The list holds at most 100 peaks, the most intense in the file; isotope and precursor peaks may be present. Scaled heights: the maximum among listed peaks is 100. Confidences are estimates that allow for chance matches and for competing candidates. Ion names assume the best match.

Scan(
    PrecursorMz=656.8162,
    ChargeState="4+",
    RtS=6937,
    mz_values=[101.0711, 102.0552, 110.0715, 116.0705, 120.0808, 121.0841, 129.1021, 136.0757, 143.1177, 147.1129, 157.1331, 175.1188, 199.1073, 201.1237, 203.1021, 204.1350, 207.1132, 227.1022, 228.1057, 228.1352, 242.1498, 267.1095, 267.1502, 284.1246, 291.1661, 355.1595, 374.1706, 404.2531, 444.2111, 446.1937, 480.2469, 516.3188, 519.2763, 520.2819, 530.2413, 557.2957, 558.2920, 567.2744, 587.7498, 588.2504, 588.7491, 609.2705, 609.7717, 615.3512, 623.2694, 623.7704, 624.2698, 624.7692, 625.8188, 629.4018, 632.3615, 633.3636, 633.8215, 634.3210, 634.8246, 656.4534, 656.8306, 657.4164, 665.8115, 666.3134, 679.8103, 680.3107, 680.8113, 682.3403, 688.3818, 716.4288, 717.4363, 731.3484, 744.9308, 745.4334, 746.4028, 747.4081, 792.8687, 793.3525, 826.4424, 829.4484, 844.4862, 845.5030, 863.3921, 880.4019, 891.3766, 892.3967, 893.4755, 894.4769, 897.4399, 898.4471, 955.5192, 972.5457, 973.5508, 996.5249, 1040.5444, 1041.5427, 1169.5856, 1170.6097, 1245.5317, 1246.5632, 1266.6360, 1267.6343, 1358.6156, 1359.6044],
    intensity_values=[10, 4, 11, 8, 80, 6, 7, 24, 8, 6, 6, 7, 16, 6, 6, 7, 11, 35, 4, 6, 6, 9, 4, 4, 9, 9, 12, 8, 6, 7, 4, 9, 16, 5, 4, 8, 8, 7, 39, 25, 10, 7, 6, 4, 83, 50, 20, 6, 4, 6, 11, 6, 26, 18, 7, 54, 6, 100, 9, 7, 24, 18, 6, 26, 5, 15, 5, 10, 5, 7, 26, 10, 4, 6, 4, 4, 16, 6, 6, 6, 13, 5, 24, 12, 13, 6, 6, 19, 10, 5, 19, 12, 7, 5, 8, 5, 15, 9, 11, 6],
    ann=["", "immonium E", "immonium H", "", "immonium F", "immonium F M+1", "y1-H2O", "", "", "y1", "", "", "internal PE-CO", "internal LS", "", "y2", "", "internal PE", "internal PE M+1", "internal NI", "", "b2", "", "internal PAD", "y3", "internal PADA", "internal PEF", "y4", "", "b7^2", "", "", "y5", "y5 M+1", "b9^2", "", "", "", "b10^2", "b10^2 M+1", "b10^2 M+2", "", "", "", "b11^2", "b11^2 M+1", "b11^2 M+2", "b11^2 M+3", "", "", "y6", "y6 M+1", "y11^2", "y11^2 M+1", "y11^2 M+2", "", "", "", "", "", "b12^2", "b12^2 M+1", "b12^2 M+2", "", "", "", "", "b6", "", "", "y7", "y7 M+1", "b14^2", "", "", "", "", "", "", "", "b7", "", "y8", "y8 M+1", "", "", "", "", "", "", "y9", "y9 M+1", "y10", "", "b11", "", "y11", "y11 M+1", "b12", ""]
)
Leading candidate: HEVEVHC[Carbamidomethyl]PADAIPEFFNIDLSGK (almost certain, 99%)
Theoretical neutral mass: 2623.2377 Da
Observed mass: 2623.236 Da
Order not fixed by the main ion series: H1-E2, V3-H6, P8-A9
Likely interfering peptide: AGIAANVDNAVQQSLEVIR (3+), giving y1 175.1188, b3 242.1498, y5 629.4018, y6 716.4288, y7 844.4862, b10 897.4399, y8 972.5457

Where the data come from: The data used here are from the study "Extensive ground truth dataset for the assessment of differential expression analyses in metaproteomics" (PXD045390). enzyme=trypsin. For these measurements the instrument was Orbitrap Exploris 480 and fragmentation was done by HCD.